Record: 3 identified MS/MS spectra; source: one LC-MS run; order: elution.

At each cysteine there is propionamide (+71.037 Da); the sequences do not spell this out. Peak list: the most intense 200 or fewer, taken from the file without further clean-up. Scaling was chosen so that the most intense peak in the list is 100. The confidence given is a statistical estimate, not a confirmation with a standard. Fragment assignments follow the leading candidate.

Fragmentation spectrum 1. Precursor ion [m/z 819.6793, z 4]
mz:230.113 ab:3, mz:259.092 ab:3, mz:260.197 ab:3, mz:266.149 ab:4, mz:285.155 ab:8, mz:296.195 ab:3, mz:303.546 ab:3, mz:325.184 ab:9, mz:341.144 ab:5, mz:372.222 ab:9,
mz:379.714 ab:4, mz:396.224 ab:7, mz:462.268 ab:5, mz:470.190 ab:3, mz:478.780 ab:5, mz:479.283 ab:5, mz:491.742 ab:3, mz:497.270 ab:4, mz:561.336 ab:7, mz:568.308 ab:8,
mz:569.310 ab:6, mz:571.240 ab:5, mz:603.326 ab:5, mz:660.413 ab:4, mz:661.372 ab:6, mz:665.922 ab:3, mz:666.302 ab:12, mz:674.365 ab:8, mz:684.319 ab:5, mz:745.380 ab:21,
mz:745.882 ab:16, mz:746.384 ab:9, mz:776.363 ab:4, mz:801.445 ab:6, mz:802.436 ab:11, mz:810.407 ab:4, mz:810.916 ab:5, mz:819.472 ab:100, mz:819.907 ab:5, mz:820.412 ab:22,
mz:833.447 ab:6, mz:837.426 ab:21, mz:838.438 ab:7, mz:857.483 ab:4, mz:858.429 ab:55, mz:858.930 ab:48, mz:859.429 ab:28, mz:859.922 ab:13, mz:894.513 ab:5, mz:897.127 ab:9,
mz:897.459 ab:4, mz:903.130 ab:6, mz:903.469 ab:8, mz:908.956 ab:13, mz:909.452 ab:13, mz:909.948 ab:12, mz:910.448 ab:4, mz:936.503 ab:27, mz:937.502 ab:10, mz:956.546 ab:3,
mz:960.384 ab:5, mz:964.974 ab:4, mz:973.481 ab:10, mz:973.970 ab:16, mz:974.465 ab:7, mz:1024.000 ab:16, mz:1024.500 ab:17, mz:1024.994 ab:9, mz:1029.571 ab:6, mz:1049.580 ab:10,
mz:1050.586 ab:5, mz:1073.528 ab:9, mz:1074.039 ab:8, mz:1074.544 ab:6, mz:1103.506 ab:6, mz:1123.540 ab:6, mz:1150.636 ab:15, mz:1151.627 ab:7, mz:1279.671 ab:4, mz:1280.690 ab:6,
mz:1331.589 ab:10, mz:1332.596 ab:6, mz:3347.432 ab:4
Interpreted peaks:
| m/z | ion |
|---|---|
| 745.380 | y14++ |
| 858.429 | y16++ |
| 908.956 | y17++ |
| 973.481 | y18++ |
| 1024.000 | y19++ |
| 1073.528 | y20++ |
| 497.270 | b5 |
| 568.308 | b6 |
| 833.447 | b9 |
| 1029.571 | b11 |
| 266.149 | internal-APP |
| 296.195 | internal-PVV |
| 325.184 | internal-PVQ |
| 396.224 | internal-APVQ |
| 462.268 | internal-PPAPV |
| 561.336 | internal-PPAPVV |
| 569.310 | b6 isotope |
| 745.882 | y14++ isotope |
| 746.384 | y14++ 2nd isotope |
| 858.930 | y16++ isotope |
| 859.429 | y16++ 2nd isotope |
| 909.452 | y17++ isotope |
| 909.948 | y17++ 2nd isotope |
| 910.448 | y17++ 3rd isotope |
| 1024.500 | y19++ isotope |
| 1024.994 | y19++ 2nd isotope |
| 1074.039 | y20++ isotope |
| 1074.544 | y20++ 2nd isotope |
Proposed peptides:
1. TAPVQAPPAPVVVTETPEPTMTSGVYRPPGAR with an M+2 precursor, probability 0.90
Calculated monoisotopic mass: 3272.6863 Da | From protein: CDV3 homolog (CDV3, E1BEM3) | Location: 144-175

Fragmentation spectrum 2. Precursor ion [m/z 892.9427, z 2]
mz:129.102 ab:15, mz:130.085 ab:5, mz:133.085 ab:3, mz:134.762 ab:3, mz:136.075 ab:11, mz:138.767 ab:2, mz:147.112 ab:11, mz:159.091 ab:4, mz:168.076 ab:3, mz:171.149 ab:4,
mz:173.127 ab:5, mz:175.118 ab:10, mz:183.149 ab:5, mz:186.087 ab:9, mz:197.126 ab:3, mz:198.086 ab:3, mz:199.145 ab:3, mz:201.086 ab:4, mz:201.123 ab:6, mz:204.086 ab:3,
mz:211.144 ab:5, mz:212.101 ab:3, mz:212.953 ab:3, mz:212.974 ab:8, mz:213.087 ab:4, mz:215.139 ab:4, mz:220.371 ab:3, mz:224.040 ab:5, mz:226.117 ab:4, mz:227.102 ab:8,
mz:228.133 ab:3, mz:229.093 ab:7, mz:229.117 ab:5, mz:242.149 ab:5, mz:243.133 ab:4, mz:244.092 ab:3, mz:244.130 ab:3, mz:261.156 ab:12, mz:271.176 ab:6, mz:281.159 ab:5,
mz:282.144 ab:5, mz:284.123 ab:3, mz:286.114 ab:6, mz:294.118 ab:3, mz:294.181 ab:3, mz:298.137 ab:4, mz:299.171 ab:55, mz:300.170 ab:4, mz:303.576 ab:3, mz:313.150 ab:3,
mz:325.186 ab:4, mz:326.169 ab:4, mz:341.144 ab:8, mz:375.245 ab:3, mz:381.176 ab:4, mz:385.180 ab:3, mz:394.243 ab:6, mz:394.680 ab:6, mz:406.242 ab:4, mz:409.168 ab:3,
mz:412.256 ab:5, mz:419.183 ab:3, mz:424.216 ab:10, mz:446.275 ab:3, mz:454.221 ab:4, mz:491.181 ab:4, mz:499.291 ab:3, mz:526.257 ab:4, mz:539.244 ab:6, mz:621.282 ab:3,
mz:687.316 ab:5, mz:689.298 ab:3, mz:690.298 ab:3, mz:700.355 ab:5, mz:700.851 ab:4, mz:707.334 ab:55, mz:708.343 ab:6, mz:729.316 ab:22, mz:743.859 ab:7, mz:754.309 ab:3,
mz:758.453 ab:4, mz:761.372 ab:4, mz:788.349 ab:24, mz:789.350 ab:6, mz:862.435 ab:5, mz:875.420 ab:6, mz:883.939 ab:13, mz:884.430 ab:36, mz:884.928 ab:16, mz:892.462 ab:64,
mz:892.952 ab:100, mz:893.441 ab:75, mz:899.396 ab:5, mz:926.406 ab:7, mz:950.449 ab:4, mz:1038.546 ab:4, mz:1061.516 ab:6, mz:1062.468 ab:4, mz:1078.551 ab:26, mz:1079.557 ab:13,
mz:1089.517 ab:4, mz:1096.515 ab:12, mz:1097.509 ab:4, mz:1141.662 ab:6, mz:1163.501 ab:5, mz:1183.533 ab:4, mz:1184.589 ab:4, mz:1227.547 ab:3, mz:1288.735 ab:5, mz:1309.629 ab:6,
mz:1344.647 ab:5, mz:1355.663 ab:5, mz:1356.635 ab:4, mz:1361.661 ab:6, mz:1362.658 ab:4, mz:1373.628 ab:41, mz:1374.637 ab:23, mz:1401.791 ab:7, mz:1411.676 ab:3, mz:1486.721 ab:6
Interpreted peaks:
| m/z | ion |
|---|---|
| 147.112 | y1 |
| 261.156 | y2 |
| 424.216 | y3 |
| 539.244 | y4 |
| 707.334 | y6 |
| 1163.501 | y10 |
| 1373.628 | y12 |
| 687.316 | y12++ |
| 1486.721 | y13 |
| 743.859 | y13++ |
| 186.087 | b2 |
| 299.171 | b3 |
| 412.256 | b4 |
| 1078.551 | b10 |
| 1361.661 | b13 |
| 129.102 | y1-H2O |
| 130.085 | y1-NH3 |
| 244.130 | y2-NH3 |
| 168.076 | b2-H2O |
| 281.159 | b3-H2O |
| 282.144 | b3-NH3 |
| 394.243 | b4-H2O |
| 1061.516 | b10-NH3 |
| 1344.647 | b13-NH3 |
| 271.176 | a3 |
| 883.939 | parent-H2O++ |
| 884.430 | parent-NH3++ |
| 183.149 | internal-LP-CO |
| 197.126 | internal-LT-H2O |
| 211.144 | internal-LP |
| 215.139 | internal-LT |
| 284.123 | internal-PAD |
| 136.075 | imm(Y) |
| 708.343 | y6 isotope |
| 884.928 | parent-NH3++ isotope |
| 1079.557 | b10 isotope |
| 1362.658 | b13 isotope |
| 1374.637 | y12 isotope |
Proposed peptides:
1. QGLLPLTFADPADYNK + a sodium ion in place of a proton (+21.982 Da) (site open), probability 0.90
From protein: Aconitate hydratase, mitochondrial (ACO2, P20004) | Location: 702-717

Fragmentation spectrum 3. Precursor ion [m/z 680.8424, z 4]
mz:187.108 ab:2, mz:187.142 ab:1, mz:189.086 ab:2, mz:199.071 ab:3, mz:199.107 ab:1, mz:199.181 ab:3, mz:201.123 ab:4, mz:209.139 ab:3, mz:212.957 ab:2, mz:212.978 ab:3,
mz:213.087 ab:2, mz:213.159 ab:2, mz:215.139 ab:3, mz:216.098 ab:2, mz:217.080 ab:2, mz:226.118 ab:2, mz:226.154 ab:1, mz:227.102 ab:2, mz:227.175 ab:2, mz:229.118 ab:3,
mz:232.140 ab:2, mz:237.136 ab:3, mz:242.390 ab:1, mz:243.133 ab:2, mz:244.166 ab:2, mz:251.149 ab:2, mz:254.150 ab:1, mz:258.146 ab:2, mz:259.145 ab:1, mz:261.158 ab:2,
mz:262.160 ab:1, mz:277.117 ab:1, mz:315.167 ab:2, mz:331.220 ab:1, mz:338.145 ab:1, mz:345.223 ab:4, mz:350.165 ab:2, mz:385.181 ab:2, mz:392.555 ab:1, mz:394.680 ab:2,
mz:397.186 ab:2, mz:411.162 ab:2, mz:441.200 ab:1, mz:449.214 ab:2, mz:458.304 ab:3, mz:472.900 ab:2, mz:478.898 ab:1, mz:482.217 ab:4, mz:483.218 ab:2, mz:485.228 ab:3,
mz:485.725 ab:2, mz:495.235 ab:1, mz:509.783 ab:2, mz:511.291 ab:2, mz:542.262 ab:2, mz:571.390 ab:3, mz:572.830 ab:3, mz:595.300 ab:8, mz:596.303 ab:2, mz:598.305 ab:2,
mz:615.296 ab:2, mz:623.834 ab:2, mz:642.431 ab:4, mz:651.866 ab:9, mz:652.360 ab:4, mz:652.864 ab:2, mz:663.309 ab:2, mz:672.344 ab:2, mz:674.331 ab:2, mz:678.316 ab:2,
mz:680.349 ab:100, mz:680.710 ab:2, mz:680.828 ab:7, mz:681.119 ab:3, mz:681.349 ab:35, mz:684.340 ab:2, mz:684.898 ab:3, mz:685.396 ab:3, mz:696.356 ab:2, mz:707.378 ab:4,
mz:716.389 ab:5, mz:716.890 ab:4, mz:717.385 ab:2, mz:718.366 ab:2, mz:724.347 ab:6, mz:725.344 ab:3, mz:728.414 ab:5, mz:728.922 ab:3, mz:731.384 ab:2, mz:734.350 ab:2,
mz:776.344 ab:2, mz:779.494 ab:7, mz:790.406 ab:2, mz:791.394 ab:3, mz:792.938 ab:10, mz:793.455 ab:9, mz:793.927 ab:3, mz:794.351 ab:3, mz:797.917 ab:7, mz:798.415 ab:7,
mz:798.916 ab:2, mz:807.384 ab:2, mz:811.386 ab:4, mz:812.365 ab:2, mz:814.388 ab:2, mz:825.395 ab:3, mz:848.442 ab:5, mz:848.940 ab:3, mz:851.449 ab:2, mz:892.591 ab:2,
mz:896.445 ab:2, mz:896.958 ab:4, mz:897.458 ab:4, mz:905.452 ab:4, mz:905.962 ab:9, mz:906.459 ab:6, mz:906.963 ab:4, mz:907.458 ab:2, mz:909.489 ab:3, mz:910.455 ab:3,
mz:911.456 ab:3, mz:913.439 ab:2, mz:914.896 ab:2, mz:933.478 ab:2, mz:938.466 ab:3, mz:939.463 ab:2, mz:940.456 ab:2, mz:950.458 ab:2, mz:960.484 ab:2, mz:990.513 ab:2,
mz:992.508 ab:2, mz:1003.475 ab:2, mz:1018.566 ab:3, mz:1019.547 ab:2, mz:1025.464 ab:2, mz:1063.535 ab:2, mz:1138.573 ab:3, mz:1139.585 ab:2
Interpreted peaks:
| m/z | ion |
|---|---|
| 232.140 | y2 |
| 345.223 | y3 |
| 458.304 | y4 |
| 571.390 | y5 |
| 642.431 | y6 |
| 779.494 | y7 |
| 572.830 | y10++ |
| 651.866 | y12++ |
| 716.389 | y13++ |
| 797.917 | y14++ |
| 848.442 | y15++ |
| 905.962 | y16++ |
| 1063.535 | y19++ |
| 237.136 | b2 |
| 482.217 | b4 |
| 595.300 | b5 |
| 724.347 | b6 |
| 811.386 | b7 |
| 910.455 | b8 |
| 1025.464 | b9 |
| 914.896 | b16++ |
| 707.378 | y13-H2O++ |
| 896.958 | y16-H2O++ |
| 990.513 | y18-NH3++ |
| 350.165 | b3-H2O |
| 794.351 | b7-NH3 |
| 397.186 | b7-H2O++ |
| 209.139 | a2 |
| 907.458 | parent+++ |
| 411.162 | internal-GTHD |
| 483.218 | b4 isotope |
| 596.303 | b5 isotope |
| 716.890 | y13++ isotope |
| 725.344 | b6 isotope |
| 798.415 | y14++ isotope |
| 798.916 | y14++ 2nd isotope |
| 848.940 | y15++ isotope |
| 897.458 | y16-H2O++ isotope |
| 906.459 | y16++ isotope |
| 906.963 | y16++ 2nd isotope |
| 911.456 | b8 isotope |
Proposed peptides:
1. HVMNLESVN(deam)TYEGTHDIHALILGR, probability 0.95
Calculated monoisotopic mass: 2719.3388 Da | From protein: Glutaryl-CoA dehydrogenase, mitochondrial (GCDH, Q2KHZ9) | Location: 403-426

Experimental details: Biological source: Bos taurus. Sample details: strain: German Holstein; material: kidney cortex and medulla; medium: total mixed ration, 15% crude protein. The digest was prepared with trypsin. Which instrument? Q Exactive HF.